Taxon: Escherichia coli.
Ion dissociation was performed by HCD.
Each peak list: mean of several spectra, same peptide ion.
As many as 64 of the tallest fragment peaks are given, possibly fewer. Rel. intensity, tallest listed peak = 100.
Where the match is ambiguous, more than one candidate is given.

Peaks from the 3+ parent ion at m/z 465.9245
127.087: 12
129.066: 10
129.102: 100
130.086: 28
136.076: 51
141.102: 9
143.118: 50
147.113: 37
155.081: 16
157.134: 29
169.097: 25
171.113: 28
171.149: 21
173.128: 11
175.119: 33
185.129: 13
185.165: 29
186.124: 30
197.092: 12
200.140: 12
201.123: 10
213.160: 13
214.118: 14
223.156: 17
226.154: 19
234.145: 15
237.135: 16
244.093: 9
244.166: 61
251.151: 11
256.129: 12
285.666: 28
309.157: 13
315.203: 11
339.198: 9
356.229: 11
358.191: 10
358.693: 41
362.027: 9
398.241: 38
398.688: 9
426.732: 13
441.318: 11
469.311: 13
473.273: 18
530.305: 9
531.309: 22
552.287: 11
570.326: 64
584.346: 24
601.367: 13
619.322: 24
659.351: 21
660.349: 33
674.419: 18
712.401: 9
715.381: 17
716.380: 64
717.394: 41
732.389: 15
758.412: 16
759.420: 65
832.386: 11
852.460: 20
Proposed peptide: KLNIDQNPGTAPK (prob. 99%)
Mods: none | Formula: C60H102N18O20 | Monoisotopic mass: 1394.7518 Da | Matched intensity: 33% | Residues the ladder does not order: K1-N3, G9-T10
Peak annotations: y1-H2O = 129.102 | y1-NH3 = 130.086 | y1 = 147.113 | b4-H2O²⁺ = 226.154 | y2 = 244.166 | internal PGT = 256.129 | y6²⁺ = 285.666 | y3 = 315.203 | b3 = 356.229 | y4-H2O = 398.241 | a4 = 441.318 | b4 = 469.311 | y5 = 473.273 | y6 = 570.326 | b5 = 584.346 | b6 = 712.401